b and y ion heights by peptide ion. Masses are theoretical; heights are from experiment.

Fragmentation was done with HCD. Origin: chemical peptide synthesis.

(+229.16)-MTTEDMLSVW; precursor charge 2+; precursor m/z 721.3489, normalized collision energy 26
m/z=205.10, intensity=30, annotation=y1
m/z=304.17, intensity=18, annotation=y2
m/z=563.31, intensity=6, annotation=b3
m/z=807.38, intensity=100, annotation=b5
m/z=938.42, intensity=82, annotation=b6
m/z=1051.50, intensity=35, annotation=b7
m/z=1138.53, intensity=46, annotation=b8
m/z=1237.60, intensity=13, annotation=b9

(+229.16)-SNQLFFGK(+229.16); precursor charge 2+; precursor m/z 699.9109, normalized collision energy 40
m/z=317.20, intensity=34, annotation=b1
m/z=376.28, intensity=27, annotation=y1
m/z=431.25, intensity=40, annotation=b2
m/z=433.30, intensity=63, annotation=y2
m/z=559.30, intensity=100, annotation=b3
m/z=580.37, intensity=63, annotation=y3
m/z=672.39, intensity=62, annotation=b4
m/z=727.43, intensity=54, annotation=y4
m/z=819.46, intensity=38, annotation=b5
m/z=840.52, intensity=20, annotation=y5
m/z=966.52, intensity=13, annotation=b6
m/z=968.58, intensity=5, annotation=y6
m/z=1023.55, intensity=5, annotation=b7
m/z=1082.62, intensity=4, annotation=y7

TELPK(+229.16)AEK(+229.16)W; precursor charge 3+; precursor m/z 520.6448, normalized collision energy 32
m/z=205.10, intensity=2, annotation=y1
m/z=231.10, intensity=28, annotation=b2
m/z=344.18, intensity=2, annotation=b3
m/z=560.35, intensity=7, annotation=y5 2+
m/z=562.36, intensity=11, annotation=y2
m/z=608.88, intensity=100, annotation=y6 2+
m/z=665.42, intensity=19, annotation=y7 2+
m/z=678.42, intensity=2, annotation=b8 2+
m/z=691.40, intensity=5, annotation=y3
m/z=729.94, intensity=2, annotation=y8 2+
m/z=762.43, intensity=7, annotation=y4

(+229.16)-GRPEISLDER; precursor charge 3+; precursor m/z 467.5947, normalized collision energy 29
m/z=175.12, intensity=5, annotation=y1
m/z=222.15, intensity=2, annotation=b2 2+
m/z=304.16, intensity=41, annotation=y2
m/z=335.20, intensity=2, annotation=b4 2+
m/z=435.26, intensity=1, annotation=b6 2+
m/z=491.80, intensity=2, annotation=b7 2+
m/z=549.31, intensity=100, annotation=b8 2+
m/z=613.83, intensity=7, annotation=b9 2+
m/z=619.30, intensity=4, annotation=y5
m/z=732.39, intensity=2, annotation=y6

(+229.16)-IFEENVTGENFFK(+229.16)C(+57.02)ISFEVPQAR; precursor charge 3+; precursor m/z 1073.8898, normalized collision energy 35
m/z=175.12, intensity=38, annotation=y1
m/z=343.25, intensity=94, annotation=b1
m/z=471.27, intensity=75, annotation=y4
m/z=490.32, intensity=25, annotation=b2
m/z=570.34, intensity=62, annotation=y5
m/z=619.37, intensity=38, annotation=b3
m/z=699.38, intensity=12, annotation=y6
m/z=748.41, intensity=38, annotation=b4
m/z=782.43, intensity=19, annotation=y11 2+
m/z=846.45, intensity=25, annotation=y7
m/z=855.96, intensity=25, annotation=y12 2+
m/z=862.45, intensity=50, annotation=b5
m/z=929.50, intensity=12, annotation=y13 2+
m/z=933.48, intensity=56, annotation=y8
m/z=961.52, intensity=56, annotation=b6
m/z=986.52, intensity=12, annotation=y14 2+
m/z=1007.54, intensity=31, annotation=b13 2+
m/z=1046.56, intensity=100, annotation=y9
m/z=1062.57, intensity=25, annotation=b7
m/z=1079.55, intensity=19, annotation=y16 2+
m/z=1087.55, intensity=19, annotation=b14 2+
m/z=1119.59, intensity=12, annotation=b8
m/z=1130.08, intensity=25, annotation=y17 2+
m/z=1206.59, intensity=31, annotation=y10
m/z=1236.63, intensity=12, annotation=y19 2+
m/z=1248.63, intensity=19, annotation=b9
m/z=1325.67, intensity=31, annotation=b18 2+
m/z=1375.20, intensity=19, annotation=b19 2+
m/z=1439.21, intensity=19, annotation=y22 2+

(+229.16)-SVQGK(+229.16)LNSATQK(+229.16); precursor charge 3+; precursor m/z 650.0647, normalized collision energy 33
m/z=317.20, intensity=41, annotation=b1
m/z=376.28, intensity=58, annotation=y1
m/z=416.27, intensity=40, annotation=b2
m/z=439.25, intensity=3, annotation=y6 2+
m/z=479.81, intensity=59, annotation=b5 2+
m/z=504.33, intensity=35, annotation=y2
m/z=536.35, intensity=73, annotation=b6 2+
m/z=544.33, intensity=30, annotation=b3
m/z=593.37, intensity=100, annotation=b7 2+
m/z=601.35, intensity=10, annotation=b4
m/z=605.38, intensity=58, annotation=y3
m/z=636.89, intensity=67, annotation=b8 2+
m/z=672.41, intensity=75, annotation=b9 2+
m/z=674.42, intensity=12, annotation=y8 2+
m/z=676.42, intensity=41, annotation=y4
m/z=702.93, intensity=53, annotation=y9 2+
m/z=722.93, intensity=28, annotation=b10 2+
m/z=763.45, intensity=31, annotation=y5
m/z=766.96, intensity=48, annotation=y10 2+
m/z=786.96, intensity=27, annotation=b11 2+
m/z=816.50, intensity=39, annotation=y11 2+
m/z=877.49, intensity=33, annotation=y6
m/z=990.58, intensity=14, annotation=y7
m/z=1071.69, intensity=5, annotation=b6

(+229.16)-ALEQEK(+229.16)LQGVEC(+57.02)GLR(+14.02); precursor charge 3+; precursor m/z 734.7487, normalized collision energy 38
m/z=189.13, intensity=100, annotation=y1
m/z=301.21, intensity=54, annotation=b1
m/z=302.22, intensity=9, annotation=y2
m/z=359.24, intensity=19, annotation=y3
m/z=414.29, intensity=26, annotation=b2
m/z=519.27, intensity=28, annotation=y4
m/z=543.33, intensity=32, annotation=b3
m/z=579.35, intensity=33, annotation=b6 2+
m/z=635.89, intensity=41, annotation=b7 2+
m/z=648.31, intensity=12, annotation=y5
m/z=671.39, intensity=18, annotation=b4
m/z=699.92, intensity=37, annotation=b8 2+
m/z=701.91, intensity=32, annotation=y10 2+
m/z=728.43, intensity=44, annotation=b9 2+
m/z=766.43, intensity=8, annotation=y11 2+
m/z=777.97, intensity=25, annotation=b10 2+
m/z=800.44, intensity=20, annotation=b5
m/z=804.40, intensity=35, annotation=y7
m/z=830.46, intensity=23, annotation=y12 2+
m/z=842.49, intensity=22, annotation=b11 2+
m/z=932.46, intensity=23, annotation=y8
m/z=951.01, intensity=32, annotation=b13 2+
m/z=951.52, intensity=45, annotation=y14 2+
m/z=1045.55, intensity=30, annotation=y9

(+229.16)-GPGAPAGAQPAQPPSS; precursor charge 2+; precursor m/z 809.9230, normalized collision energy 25
m/z=290.13, intensity=4, annotation=y3
m/z=387.19, intensity=100, annotation=y4
m/z=512.30, intensity=3, annotation=b4
m/z=515.25, intensity=1, annotation=y5
m/z=680.39, intensity=1, annotation=b6
m/z=683.34, intensity=6, annotation=y7
m/z=808.45, intensity=2, annotation=b8
m/z=936.51, intensity=14, annotation=b9
m/z=1104.60, intensity=3, annotation=b11
m/z=1232.66, intensity=37, annotation=b12